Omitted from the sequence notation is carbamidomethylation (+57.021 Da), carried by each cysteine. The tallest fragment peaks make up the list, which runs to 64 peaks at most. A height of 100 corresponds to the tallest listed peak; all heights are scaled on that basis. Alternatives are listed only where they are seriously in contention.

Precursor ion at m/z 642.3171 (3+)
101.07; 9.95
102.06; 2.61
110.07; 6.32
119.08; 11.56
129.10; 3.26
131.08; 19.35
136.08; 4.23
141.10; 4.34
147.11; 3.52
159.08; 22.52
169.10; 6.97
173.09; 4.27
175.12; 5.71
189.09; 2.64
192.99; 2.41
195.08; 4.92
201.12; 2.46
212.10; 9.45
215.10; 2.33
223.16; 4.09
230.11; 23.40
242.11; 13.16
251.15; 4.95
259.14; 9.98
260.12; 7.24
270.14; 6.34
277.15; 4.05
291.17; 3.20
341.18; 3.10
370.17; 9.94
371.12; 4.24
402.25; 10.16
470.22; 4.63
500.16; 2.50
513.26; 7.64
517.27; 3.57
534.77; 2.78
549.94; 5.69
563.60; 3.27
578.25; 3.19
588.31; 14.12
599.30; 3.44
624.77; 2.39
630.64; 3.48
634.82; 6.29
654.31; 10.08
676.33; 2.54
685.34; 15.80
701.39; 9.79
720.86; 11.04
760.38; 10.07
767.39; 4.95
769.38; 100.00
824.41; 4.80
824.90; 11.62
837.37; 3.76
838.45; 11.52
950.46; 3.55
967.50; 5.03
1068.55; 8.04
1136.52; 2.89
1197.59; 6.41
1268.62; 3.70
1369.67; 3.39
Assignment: SATQPATAETQ(deam)HIADQVR [confident, 99%]
Formula: C79H129N25O31
Calculated mass: 1923.9286 Da
Intensity explained: 79%
Protein match: Cystatin-B (CSTB, P04080)
Organism: Homo sapiens
Residues the ladder does not order: S1-A2, Q16-V17
Fragment matches:
m/z 175.12: y1
m/z 402.25: y3
m/z 517.27: y4
m/z 259.14: y4++
m/z 588.31: y5
m/z 701.39: y6
m/z 838.45: y7
m/z 967.50: y8
m/z 534.77: y9++
m/z 1197.59: y10
m/z 599.30: y10++
m/z 1268.62: y11
m/z 634.82: y11++
m/z 1369.67: y12
m/z 685.34: y12++
m/z 720.86: y13++
m/z 769.38: y14++
m/z 159.08: b2
m/z 260.12: b3
m/z 676.33: y12-H2O++
m/z 760.38: y14-H2O++
m/z 824.41: y15-H2O++
m/z 824.90: y15-NH3++
m/z 242.11: b3-H2O
m/z 370.17: b4-H2O
m/z 131.08: a2
m/z 141.10: internal PA-CO
m/z 169.10: internal PA
m/z 173.09: internal AT
m/z 212.10: internal TQ-H2O
m/z 223.16: internal HI-CO
m/z 230.11: internal TQ
m/z 251.15: internal HI
m/z 270.14: internal PAT
m/z 341.18: internal PATA
m/z 470.22: internal PATAE
m/z 101.07: imm(Q)
m/z 102.06: imm(E)
m/z 110.07: imm(H)

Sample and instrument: Material from Homo sapiens was analysed. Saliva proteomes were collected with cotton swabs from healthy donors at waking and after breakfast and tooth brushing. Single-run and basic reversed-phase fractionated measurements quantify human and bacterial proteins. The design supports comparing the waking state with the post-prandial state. Fragmentation was done with HCD.